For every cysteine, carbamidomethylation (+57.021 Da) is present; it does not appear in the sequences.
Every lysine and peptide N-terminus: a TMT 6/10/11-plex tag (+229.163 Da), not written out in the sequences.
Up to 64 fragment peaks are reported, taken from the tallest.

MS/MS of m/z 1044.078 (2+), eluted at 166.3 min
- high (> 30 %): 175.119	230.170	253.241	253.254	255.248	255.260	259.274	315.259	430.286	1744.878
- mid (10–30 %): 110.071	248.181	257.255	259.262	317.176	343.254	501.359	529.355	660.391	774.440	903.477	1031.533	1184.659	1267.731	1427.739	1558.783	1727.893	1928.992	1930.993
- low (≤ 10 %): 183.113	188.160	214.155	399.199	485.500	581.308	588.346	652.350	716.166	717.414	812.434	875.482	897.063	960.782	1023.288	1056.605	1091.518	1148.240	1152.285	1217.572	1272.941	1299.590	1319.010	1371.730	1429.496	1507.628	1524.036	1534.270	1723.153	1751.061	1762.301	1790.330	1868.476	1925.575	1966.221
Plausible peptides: {"ISVMGGEQAANVLAQITR": "almost certain, 99%"}
Modified residues: only the fixed ones
Molecular formula: C86[13C]4H156N25[15N]O28S
Intensity explained: 41%
Bond coverage: 10 of 17
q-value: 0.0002
Protein: 3-methylcrotonyl-CoA carboxylase beta subunit (MGAL_10B072787, A0A8B6H8P4)
Location: 183-200
Explained peaks: {"y1 +R": 175.119, "y5": 588.346, "y10": 1056.605, "y11 +Q": 1184.659, "y14 +GGE": 1427.739, "y15 +M": 1558.783, "y17 +SV": 1744.878, "b1 +I": 343.254, "b2 +S": 430.286, "b3 +V": 529.355, "b4 +M": 660.391, "b5 +G": 717.414, "b6 +G": 774.440, "b7 +E": 903.477, "b8 +Q": 1031.533, "y17-NH3": 1727.893, "a1": 315.259, "a3": 501.359, "a7": 875.482, "tag ion": 230.170}

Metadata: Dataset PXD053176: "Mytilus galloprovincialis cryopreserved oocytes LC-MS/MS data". Organism of origin: Mytilus galloprovincialis. Conditions of this sample: material: oocytes; multiplexed conditions: seawater control, DMSO 1.5 M, ethylene glycol 1.5 M, each cryoprotectant with flash freezing or monitored slow freezing; fraction: 7. Enzyme used for proteolysis: trypsin. The data come from LTQ Orbitrap Elite.